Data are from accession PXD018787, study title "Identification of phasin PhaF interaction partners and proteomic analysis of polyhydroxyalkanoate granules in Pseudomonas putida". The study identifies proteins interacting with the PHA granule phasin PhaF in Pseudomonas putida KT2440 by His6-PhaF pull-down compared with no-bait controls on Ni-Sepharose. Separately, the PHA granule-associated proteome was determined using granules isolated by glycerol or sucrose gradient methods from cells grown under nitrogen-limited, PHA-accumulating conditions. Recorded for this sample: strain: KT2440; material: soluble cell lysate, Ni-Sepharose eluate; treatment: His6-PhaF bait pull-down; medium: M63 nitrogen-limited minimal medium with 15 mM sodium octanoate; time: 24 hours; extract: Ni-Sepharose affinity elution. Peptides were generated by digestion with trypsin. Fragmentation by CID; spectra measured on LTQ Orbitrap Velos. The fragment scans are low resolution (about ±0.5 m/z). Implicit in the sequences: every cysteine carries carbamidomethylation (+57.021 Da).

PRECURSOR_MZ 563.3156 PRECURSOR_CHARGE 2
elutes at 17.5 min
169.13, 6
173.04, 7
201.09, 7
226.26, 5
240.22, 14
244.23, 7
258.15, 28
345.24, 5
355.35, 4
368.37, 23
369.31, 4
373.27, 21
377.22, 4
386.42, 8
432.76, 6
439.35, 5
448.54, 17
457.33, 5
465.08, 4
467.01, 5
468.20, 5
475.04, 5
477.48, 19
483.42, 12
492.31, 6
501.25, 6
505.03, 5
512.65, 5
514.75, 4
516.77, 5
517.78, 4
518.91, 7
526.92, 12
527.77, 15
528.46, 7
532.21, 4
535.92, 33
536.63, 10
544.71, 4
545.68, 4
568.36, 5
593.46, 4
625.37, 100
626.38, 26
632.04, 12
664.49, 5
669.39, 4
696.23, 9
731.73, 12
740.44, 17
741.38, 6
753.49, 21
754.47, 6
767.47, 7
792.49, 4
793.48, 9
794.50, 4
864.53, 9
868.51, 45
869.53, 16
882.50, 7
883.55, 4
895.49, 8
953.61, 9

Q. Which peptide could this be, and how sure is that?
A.
- ADKAPAKAEPK (0.95)

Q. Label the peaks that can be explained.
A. b2-H2O 169.13; y2-H2O 226.26; y2 244.23; y3-H2O 355.35; b4-H2O or b8-H2O++ 368.37; y3 373.27; b4 386.42; b5 483.42; y10++ 527.77; b7-H2O 664.49; y7 740.44; y7 13C 741.38; b8 753.49; b8 13C 754.47; y8-H2O 793.48; b9-H2O 864.53; b9 882.50; b9 13C 883.55

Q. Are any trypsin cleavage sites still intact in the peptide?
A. Uncut after K3 and K7; total 2.

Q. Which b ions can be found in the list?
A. b4, b5, b8 and b9.

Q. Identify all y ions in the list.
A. y2, y3, y7 and y10.

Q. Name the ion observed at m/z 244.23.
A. Ion y2 is the peak at m/z 244.23: the last 2 residues (PK), charge 1+.